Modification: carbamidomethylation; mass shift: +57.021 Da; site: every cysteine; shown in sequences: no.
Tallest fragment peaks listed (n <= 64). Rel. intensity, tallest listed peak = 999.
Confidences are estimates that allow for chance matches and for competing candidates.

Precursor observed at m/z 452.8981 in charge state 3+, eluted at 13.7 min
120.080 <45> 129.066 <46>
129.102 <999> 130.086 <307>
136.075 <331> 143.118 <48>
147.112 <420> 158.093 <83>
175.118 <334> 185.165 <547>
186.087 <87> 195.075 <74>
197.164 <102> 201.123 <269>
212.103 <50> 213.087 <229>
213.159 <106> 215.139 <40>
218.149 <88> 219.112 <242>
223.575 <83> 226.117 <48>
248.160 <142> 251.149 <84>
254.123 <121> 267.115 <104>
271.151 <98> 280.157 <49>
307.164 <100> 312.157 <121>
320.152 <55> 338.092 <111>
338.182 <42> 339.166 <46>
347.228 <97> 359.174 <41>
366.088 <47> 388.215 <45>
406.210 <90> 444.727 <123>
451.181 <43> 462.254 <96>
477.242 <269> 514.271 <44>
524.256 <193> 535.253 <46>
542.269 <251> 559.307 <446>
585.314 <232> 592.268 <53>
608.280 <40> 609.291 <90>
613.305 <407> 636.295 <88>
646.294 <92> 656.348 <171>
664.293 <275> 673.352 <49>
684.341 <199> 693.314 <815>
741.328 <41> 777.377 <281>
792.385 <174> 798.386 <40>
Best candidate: NRPSSAANPDVTK
Confidence: 0.99
Modified residues: none
Monoisotopic mass: 1355.6793 Da
Error: -5.1 ppm
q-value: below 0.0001
Protein match: Coiled-coil domain-containing protein 181 (Ccdc181, Q80ZU5)
Position in protein: 299-311
Species: Mus musculus
Measured neutral mass: 1355.672 Da
Order not shown by the fragments: N1-R2, P3-S5
Explained peaks:
120.080 <45>(unknown) 129.066 <46>(unknown)
129.102 <999>(y1-H2O+) 130.086 <307>(y1-NH3+)
136.075 <331>(unknown) 143.118 <48>(unknown)
147.112 <420>(y1+) 158.093 <83>(unknown)
175.118 <334>(unknown) 185.165 <547>(unknown)
186.087 <87>(unknown) 195.075 <74>(unknown)
197.164 <102>(unknown) 201.123 <269>(unknown)
212.103 <50>(unknown) 213.087 <229>(unknown)
213.159 <106>(unknown) 215.139 <40>(unknown)
218.149 <88>(unknown) 219.112 <242>(unknown)
223.575 <83>(unknown) 226.117 <48>(unknown)
248.160 <142>(y2+) 251.149 <84>(unknown)
254.123 <121>(b2-NH3+) 267.115 <104>(unknown)
271.151 <98>(b2+) 280.157 <49>(y5++)
307.164 <100>(unknown) 312.157 <121>(int. PDV)
320.152 <55>(unknown) 338.092 <111>(unknown)
338.182 <42>(unknown) 339.166 <46>(unknown)
347.228 <97>(y3+) 359.174 <41>(unknown)
366.088 <47>(unknown) 388.215 <45>(unknown)
406.210 <90>(unknown) 444.727 <123>(unknown)
451.181 <43>(unknown) 462.254 <96>(y4+)
477.242 <269>(unknown) 514.271 <44>(a5+)
524.256 <193>(b5-H2O+) 535.253 <46>(unknown)
542.269 <251>(b5+) 559.307 <446>(y5+)
585.314 <232>(unknown) 592.268 <53>(unknown)
608.280 <40>(unknown) 609.291 <90>(unknown)
613.305 <407>(b6+) 636.295 <88>(unknown)
646.294 <92>(unknown) 656.348 <171>(a7+)
664.293 <275>(unknown) 673.352 <49>(y6+)
684.341 <199>(b7+) 693.314 <815>(unknown)
741.328 <41>(unknown) 777.377 <281>(unknown)
792.385 <174>(unknown) 798.386 <40>(b8+)

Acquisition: The biological source of the sample is Mus musculus. Proteins were subjected to digestion with trypsin. Fragment spectra were generated by HCD and measured on Q Exactive HF.